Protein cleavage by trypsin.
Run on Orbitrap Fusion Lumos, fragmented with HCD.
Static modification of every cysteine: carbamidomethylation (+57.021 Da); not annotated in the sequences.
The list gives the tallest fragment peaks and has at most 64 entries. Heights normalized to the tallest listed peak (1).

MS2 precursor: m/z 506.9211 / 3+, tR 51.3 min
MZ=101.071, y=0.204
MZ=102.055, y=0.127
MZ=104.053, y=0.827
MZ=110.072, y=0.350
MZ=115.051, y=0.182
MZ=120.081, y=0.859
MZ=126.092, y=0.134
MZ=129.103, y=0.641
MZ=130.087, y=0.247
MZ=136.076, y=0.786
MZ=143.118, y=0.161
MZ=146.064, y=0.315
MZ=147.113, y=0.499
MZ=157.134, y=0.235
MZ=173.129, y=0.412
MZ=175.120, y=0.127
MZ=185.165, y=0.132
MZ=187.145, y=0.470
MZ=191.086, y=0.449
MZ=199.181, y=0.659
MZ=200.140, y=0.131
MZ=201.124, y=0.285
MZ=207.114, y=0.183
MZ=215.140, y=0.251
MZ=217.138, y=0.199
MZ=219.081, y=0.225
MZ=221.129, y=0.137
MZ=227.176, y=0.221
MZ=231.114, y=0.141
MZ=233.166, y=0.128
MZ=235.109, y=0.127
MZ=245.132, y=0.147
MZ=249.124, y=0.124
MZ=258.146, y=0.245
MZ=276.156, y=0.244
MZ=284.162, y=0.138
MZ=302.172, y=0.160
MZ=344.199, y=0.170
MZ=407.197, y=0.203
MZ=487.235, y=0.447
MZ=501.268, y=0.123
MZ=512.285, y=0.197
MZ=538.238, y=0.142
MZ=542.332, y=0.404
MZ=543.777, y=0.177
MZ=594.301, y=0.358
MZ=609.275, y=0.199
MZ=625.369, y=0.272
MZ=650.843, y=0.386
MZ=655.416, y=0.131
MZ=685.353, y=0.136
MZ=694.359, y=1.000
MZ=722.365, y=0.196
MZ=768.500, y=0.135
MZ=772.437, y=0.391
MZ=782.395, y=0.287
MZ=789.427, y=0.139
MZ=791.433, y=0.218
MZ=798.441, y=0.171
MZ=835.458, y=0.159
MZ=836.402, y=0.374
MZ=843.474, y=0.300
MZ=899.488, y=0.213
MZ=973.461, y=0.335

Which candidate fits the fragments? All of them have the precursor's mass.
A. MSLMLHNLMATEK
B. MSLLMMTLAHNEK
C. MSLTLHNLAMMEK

Answer: C

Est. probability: 99%
Fragment annotation: 102.055: immonium E; 104.053: immonium M; 110.072: immonium H; 129.103: y1-H2O+; 130.087: y1-NH3+; 147.113: y1+; 191.086: a2+; 219.081: b2+; 258.146: y2-H2O+; 276.156: y2+; 284.162: SLT-H2O internal; 302.172: SLT internal; 407.197: y3+; 487.235: y8++; 538.238: y4+; 543.777: y9++; 594.301: y10++; 609.275: y5+; 650.843: y11++; 685.353: y12-H2O++; 694.359: y12++; 722.365: y6+; 836.402: y7+; 973.461: y8+